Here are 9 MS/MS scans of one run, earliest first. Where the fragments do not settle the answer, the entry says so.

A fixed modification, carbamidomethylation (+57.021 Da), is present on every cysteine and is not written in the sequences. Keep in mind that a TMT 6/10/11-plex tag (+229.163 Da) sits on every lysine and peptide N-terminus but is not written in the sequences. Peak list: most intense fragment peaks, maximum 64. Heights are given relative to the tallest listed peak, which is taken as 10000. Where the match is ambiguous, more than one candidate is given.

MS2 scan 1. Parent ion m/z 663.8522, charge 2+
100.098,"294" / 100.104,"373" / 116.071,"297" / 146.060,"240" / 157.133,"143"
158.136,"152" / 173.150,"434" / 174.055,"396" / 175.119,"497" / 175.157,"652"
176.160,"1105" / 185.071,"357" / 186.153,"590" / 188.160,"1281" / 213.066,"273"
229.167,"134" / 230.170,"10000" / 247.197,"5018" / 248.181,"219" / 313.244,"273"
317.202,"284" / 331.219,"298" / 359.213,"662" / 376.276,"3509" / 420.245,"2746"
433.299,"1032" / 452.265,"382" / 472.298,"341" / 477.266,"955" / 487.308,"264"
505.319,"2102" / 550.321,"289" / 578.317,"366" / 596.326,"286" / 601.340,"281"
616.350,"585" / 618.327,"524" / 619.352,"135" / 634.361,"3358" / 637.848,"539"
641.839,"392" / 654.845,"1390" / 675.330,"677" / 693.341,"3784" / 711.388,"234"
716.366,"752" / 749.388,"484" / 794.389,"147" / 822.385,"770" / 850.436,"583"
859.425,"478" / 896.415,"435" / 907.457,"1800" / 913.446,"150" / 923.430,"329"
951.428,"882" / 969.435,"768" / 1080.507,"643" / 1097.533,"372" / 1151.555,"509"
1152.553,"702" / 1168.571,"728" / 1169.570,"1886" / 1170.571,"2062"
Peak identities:
376.276 y_1 +K
505.319 y_2 +E
634.361 y_3 +E
749.388 y_4 +D
850.436 y_5 +T
907.457 y_6 +G
420.245 b_1 +W[Trp->Kynurenin]
477.266 b_2 +G
578.317 b_3 +T
693.341 b_4 +D
822.385 b_5 +E
951.428 b_6 +E
487.308 y_2-H2O
616.350 y_3-H2O
675.330 b_4-H2O
550.321 a_3
794.389 a_5
923.430 a_6
654.845 precursor-H2O^2
230.170 intact tag
Candidate: W[Trp->Kynurenin]GTDEEK, probability 0.90
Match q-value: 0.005

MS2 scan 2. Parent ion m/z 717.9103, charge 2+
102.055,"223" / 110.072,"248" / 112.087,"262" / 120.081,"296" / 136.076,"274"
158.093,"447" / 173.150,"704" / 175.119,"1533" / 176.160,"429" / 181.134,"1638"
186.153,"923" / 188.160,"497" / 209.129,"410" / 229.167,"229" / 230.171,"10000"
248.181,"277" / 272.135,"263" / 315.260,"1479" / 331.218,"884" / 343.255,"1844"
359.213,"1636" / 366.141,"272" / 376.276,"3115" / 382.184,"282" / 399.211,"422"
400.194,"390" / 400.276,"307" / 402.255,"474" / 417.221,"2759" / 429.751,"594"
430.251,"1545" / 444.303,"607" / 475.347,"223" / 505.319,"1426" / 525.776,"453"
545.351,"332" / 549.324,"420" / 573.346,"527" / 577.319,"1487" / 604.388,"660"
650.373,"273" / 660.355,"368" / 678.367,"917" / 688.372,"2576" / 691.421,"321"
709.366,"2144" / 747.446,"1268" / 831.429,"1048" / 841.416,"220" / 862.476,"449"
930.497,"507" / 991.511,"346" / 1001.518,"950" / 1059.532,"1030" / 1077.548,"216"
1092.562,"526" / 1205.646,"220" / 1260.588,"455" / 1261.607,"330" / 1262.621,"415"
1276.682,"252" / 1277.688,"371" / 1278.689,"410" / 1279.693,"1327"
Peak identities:
376.276 y_1 +K
505.319 y_2 +E
604.388 y_3 +V
747.446 y_4 +E[Methyl]
862.476 y_5 +D
991.511 y_6 +E
1092.562 y_7 +T
343.255 b_1 +L
444.303 b_2 +T
573.346 b_3 +E
688.372 b_4 +D
831.429 b_5 +E[Methyl]
930.497 b_6 +V
315.260 a_1
545.351 a_3
102.055 immonium E
230.171 intact tag
Candidate: LTEDE[Methyl]VEK, probability 0.90
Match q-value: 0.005

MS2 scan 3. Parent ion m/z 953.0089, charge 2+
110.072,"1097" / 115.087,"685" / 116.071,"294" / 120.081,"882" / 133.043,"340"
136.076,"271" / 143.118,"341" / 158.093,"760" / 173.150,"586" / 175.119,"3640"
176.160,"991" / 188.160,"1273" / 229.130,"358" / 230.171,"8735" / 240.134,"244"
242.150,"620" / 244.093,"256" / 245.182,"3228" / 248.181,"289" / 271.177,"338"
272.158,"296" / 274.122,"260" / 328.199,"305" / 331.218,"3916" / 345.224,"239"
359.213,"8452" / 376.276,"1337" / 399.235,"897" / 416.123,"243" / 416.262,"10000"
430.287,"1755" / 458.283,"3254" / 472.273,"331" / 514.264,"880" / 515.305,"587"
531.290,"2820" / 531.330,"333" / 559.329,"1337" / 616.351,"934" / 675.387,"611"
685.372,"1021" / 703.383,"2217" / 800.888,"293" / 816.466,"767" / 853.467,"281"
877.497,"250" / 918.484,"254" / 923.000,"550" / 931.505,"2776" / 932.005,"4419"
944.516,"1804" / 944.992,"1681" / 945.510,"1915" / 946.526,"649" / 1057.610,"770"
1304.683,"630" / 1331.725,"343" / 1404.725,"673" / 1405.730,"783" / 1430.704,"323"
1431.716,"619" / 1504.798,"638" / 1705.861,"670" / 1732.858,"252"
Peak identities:
175.119 y_1 +R
345.224 y_3 +GI
416.262 y_4 +A
531.290 y_5 +D
359.213 b_1 +E
458.283 b_2 +V
559.329 b_3 +T
616.351 b_4 +G
703.383 b_5 +S
816.466 b_6 +I
945.510 b_7 +Q[Deamidated]
158.093 y_1-NH3
271.177 y_2-NH3
328.199 y_3-NH3
399.235 y_4-NH3
514.264 y_5-NH3
1430.704 y_13-NH3
685.372 b_5-H2O
331.218 a_1
430.287 a_2
531.330 a_3
675.387 a_5
242.150 int(AGI)
244.093 int(DAG)
274.122 int(LC)
133.043 immonium C(cam)
230.171 intact tag
Candidate: EVTGSIQ[Deamidated]LCRDAGIR, probability 0.90

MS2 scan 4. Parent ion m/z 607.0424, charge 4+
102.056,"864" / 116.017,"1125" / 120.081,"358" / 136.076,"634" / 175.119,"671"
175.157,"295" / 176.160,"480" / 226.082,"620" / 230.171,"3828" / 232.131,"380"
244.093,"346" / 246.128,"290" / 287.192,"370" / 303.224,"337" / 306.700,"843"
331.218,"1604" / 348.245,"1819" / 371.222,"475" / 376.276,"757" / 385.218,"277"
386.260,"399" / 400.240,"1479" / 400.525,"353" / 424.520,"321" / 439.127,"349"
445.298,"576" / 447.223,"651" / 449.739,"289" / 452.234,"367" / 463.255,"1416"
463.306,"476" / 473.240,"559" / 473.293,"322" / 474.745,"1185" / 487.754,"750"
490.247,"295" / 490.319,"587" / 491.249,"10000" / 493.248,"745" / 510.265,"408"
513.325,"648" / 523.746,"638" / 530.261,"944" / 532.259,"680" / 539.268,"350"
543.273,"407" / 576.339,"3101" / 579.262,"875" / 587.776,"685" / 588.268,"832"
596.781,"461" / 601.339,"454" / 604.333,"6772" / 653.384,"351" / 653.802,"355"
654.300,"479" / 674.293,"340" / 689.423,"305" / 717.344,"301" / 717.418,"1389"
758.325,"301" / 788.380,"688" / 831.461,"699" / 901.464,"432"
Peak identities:
490.319 y_2 +KN
653.384 y_3 +Y
596.781 y_7^2
654.300 y_8^2 +D
331.218 b_1 +T
491.249 b_2 +C
604.333 b_3 +L
717.418 b_4 +L
831.461 b_5 +N
473.293 y_2-NH3
587.776 y_7-H2O^2
588.268 y_7-NH3^2
674.293 y_9-NH3^2
473.240 b_2-H2O
303.224 a_1
463.255 a_2
576.339 a_3
689.423 a_4
226.082 int(NE-H2O)
244.093 int(NE)
102.056 immonium E
120.081 immonium F
136.076 immonium Y
230.171 intact tag
Candidate: TCLLNETGDEPFQYKN with a calcium ion in place of two protons (+37.947 Da) (unlocalised), probability 0.90

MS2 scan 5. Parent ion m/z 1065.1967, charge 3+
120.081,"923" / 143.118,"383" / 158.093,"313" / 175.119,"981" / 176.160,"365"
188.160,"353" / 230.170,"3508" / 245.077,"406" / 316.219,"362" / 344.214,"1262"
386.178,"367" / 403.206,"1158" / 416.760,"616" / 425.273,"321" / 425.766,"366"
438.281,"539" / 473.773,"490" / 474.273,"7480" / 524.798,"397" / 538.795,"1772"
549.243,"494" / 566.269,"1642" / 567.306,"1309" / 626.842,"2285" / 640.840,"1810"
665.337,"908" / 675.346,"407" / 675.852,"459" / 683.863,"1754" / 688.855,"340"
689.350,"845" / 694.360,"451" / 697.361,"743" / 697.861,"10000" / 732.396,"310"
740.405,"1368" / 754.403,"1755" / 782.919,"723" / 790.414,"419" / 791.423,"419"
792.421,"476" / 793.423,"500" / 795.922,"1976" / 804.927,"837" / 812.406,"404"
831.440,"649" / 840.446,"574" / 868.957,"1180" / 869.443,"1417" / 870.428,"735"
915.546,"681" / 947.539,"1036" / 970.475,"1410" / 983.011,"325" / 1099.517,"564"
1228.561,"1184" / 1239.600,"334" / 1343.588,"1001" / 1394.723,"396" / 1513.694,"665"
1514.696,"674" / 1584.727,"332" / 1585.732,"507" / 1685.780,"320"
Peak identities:
175.119 y_1 +R
403.206 y_4 +GGN
566.269 y_5 +Y
665.337 y_6 +V
812.406 y_7 +F
970.475 y_9 +TG
1099.517 y_10 +E
1228.561 y_11 +E
1343.588 y_12 +D
1513.694 y_14 +GI
1584.727 y_15 +A
1685.780 y_16 +T
344.214 b_1 +N
416.760 b_3^2 +MK
947.539 b_4 +D
474.273 b_4^2
538.795 b_5^2 +E
567.306 b_6^2 +G
640.840 b_7^2 +F
1394.723 b_8 +N
697.861 b_8^2
754.403 b_9^2 +I
804.927 b_10^2 +T
840.446 b_11^2 +A
868.957 b_12^2 +G
983.011 b_14^2 +ID
158.093 y_1-NH3
386.178 y_4-NH3
549.243 y_5-NH3
688.855 b_8-H2O^2
689.350 b_8-NH3^2
795.922 b_10-H2O^2
831.440 b_11-H2O^2
316.219 a_1
245.077 int(DE)
120.081 immonium F
230.170 intact tag
1514.696 y_14 13C
1585.732 y_15 13C
Candidate: NMKDEGFNITAGIDEETGFVYGGNR selected as M+1, probability 0.99
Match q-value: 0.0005

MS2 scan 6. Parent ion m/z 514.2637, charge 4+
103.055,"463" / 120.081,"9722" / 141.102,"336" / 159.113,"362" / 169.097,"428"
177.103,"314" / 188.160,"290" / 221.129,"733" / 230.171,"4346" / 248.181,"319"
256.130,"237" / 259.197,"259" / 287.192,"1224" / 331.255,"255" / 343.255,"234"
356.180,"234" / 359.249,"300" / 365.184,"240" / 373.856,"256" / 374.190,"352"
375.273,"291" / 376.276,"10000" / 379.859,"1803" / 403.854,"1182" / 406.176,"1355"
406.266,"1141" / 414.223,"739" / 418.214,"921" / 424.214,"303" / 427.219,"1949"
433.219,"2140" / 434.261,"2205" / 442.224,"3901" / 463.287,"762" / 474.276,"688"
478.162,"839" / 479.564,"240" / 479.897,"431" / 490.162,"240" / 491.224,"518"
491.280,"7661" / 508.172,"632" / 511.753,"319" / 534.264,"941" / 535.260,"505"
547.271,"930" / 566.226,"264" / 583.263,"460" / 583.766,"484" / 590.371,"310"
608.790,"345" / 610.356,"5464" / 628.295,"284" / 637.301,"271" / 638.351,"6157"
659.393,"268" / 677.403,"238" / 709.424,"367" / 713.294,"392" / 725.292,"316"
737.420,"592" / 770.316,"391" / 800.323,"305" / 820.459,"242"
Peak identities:
376.276 y_1 +K
590.371 y_3 +VD
677.403 y_4 +S
535.260 y_8^2
608.790 y_9^2 +F
287.192 b_1 +G
434.261 b_2 +F
491.280 b_3 +G
638.351 b_4 +F
737.420 b_5 +V
359.249 y_1-NH3
474.276 y_2-NH3
659.393 y_4-H2O
491.224 y_7-NH3^2
820.459 b_6-H2O
259.197 a_1
406.266 a_2
463.287 a_3
610.356 a_4
709.424 a_5
141.102 int(PA-CO)
169.097 int(PA)
256.130 int(PAS)
120.081 immonium F
230.171 intact tag
Candidate: GFGFVTFADPASVDK and a calcium ion in place of two protons (+37.947 Da), position not fixed by the fragments, probability 0.90

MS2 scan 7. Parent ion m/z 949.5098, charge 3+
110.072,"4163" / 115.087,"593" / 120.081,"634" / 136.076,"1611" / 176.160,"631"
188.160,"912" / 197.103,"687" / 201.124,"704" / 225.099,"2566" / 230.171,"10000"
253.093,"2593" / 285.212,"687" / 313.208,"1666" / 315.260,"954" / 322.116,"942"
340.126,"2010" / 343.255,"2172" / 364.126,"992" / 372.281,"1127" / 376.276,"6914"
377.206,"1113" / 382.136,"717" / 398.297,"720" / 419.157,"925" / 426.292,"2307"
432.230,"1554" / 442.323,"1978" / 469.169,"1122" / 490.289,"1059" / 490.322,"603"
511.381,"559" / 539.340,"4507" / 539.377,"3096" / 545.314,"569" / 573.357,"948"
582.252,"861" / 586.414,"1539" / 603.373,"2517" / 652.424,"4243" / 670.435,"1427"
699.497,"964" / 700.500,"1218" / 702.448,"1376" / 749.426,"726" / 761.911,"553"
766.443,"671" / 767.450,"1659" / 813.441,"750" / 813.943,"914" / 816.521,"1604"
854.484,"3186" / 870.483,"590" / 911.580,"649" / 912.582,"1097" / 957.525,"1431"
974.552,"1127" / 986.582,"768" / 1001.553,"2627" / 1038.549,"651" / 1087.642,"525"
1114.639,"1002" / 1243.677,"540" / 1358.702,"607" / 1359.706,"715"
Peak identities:
376.276 y_1 +K
539.340 y_2 +Y
652.424 y_3 +I
767.450 y_4 +D
854.484 y_5 +S
1001.553 y_6 +F
1114.639 y_7 +L
1243.677 y_8 +E
1358.702 y_9 +D
377.206 b_1 +M[Oxidation]
490.289 b_2 +I
603.373 b_3 +I
766.443 b_4 +Y
426.292 b_2-CH4SO
539.377 b_3-CH4SO
322.116 int(SHD-H2O)
340.126 int(SHD)
364.126 int(HDE-H2O)
382.136 int(HDE)
469.169 int(SHDE)
110.072 immonium H
120.081 immonium F
136.076 immonium Y
230.171 intact tag
1359.706 y_9 13C
Candidate: M[Oxidation]IIYRDLISHDELFSDIYK selected as M+1, probability 0.99
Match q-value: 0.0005

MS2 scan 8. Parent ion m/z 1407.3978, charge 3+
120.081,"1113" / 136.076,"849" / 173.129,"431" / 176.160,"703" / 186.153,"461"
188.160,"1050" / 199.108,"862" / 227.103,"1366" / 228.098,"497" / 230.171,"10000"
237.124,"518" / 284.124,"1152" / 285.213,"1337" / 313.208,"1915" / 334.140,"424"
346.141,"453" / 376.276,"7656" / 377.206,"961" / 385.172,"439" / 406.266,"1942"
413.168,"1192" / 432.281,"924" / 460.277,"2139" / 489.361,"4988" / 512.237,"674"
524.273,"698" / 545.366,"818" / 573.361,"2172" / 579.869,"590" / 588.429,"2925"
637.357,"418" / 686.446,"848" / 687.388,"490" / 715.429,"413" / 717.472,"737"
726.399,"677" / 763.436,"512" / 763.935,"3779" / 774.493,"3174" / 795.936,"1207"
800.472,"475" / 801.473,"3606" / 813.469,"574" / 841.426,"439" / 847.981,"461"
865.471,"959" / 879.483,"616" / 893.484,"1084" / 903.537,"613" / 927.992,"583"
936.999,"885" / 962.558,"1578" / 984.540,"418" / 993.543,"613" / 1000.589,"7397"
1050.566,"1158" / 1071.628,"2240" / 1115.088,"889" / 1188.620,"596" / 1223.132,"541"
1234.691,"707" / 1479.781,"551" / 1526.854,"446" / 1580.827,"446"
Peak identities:
376.276 y_1 +K
489.361 y_2 +L
588.429 y_3 +V
717.472 y_4 +E
774.493 y_5 +G
903.537 y_6 +E
1000.589 y_7 +P
1071.628 y_8 +A
1234.691 y_9 +Y
1479.781 y_12 +GST
1580.827 y_13 +T
377.206 b_1 +M[Oxidation]
524.273 b_2 +F
637.357 b_3 +I
865.471 b_5 +ID
795.936 b_10^2
460.277 b_2-CH4SO
573.361 b_3-CH4SO
686.446 b_4-CH4SO
801.473 b_5-CH4SO
199.108 int(PE-CO)
227.103 int(PE)
284.124 int(PEG)
413.168 int(PEGE)
512.237 int(PEGEV)
120.081 immonium F
136.076 immonium Y
230.171 intact tag
Candidate: M[Oxidation]FIIDKVD[Dehydrated]GDVCSLNEFSITGSTYAPEGEVLK, probability 0.40; else M[Oxidation]FIIDKVDGD[Dehydrated]VCSLNEFSITGSTYAPEGEVLK, probability 0.40

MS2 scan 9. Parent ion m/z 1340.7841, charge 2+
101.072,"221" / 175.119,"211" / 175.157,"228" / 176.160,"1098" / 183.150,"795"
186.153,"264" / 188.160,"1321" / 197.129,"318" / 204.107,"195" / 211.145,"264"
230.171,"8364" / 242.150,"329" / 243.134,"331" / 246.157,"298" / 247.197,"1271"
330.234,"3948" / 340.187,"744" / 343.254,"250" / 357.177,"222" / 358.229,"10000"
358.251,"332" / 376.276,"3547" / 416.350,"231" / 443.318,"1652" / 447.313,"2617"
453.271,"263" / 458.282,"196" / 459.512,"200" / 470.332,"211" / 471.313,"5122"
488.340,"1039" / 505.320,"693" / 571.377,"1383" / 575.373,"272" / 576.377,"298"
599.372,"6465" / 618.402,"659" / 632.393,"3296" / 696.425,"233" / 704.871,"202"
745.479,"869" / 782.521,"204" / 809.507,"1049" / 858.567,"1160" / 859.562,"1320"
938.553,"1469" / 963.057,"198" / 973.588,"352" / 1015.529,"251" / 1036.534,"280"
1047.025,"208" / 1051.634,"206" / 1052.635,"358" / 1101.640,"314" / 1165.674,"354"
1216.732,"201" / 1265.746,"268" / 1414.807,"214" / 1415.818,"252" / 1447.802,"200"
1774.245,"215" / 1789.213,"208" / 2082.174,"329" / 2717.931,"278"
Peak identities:
376.276 y_1 +K
447.313 y_2 +A
575.373 y_3 +Q
632.393 y_4 +G
745.479 y_5 +L
858.567 y_6 +L
973.588 y_7 +D
1101.640 y_8 +Q
1414.807 y_11 +AEL
358.229 b_1 +Q
471.313 b_2 +I
599.372 b_3 +Q
696.425 b_4 +P
809.507 b_5 +L
938.553 b_6 +E
1051.634 b_7 +L
1165.674 b_8 +N
1447.802 b_11-NH3
330.234 a_1
443.318 a_2
571.377 a_3
183.150 int(PL-CO)
211.145 int(PL)
242.150 int(IQ)
243.134 int(LE)
340.187 int(PLE)
357.177 int(ELN)
453.271 int(PLEL)
101.072 immonium Q
230.171 intact tag
576.377 y_3 13C
1052.635 b_7 13C
1415.818 y_11 13C
Candidate: QIQPLELNVAELQDLLGQAK selected as M+2, probability 0.99
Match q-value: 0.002

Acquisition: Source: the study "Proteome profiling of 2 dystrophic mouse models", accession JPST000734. Taxon: Mus musculus. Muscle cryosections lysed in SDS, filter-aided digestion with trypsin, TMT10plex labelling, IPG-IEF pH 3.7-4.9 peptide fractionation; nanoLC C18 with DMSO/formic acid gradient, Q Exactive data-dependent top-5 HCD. The sample: strain: C57BL/6 background; material: tibialis anterior muscle; health: mixed: healthy and Duchenne muscular dystrophy models; multiplexed genotypes: wild type, mdx, mdx52 (3 mice each); fraction: IEF fraction 29. Enzyme: trypsin. Spectra from Q Exactive, fragmentation method HCD.